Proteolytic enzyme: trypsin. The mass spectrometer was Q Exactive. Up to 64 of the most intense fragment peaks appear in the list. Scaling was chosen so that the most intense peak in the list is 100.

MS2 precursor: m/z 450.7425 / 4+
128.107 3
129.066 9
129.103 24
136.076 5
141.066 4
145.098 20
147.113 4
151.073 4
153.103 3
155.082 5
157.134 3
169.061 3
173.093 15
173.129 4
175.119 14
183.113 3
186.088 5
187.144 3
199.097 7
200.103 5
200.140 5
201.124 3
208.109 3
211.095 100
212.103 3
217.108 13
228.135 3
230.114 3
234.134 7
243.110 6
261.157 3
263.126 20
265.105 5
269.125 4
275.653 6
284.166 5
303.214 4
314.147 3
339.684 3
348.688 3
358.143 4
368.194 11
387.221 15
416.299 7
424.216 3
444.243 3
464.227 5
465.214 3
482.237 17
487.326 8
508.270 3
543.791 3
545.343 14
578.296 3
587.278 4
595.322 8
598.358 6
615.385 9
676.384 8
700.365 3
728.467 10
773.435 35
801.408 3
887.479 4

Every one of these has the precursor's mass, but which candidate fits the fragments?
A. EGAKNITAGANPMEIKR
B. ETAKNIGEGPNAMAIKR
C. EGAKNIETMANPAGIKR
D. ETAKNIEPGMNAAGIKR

Best fit: A

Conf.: firm, 99%
Peak identities: 169.06 (b2-H2O) | 175.12 (y1) | 200.10 (internal AGA) | 200.14 (y3-NH3++) | 230.11 (a3) | 243.11 (internal GAN) | 303.21 (y2) | 314.15 (internal AGAN) | 348.69 (b7-H2O++) | 358.14 (internal PME) | 368.19 (b4-H2O) | 387.22 (y6++) | 416.30 (y3) | 444.24 (y7++) | 482.24 (b5-H2O) | 508.27 (y9++) | 543.79 (y10++) | 545.34 (y4) | 595.32 (b6-H2O) | 676.38 (y5) | 773.44 (y6) | 887.48 (y7)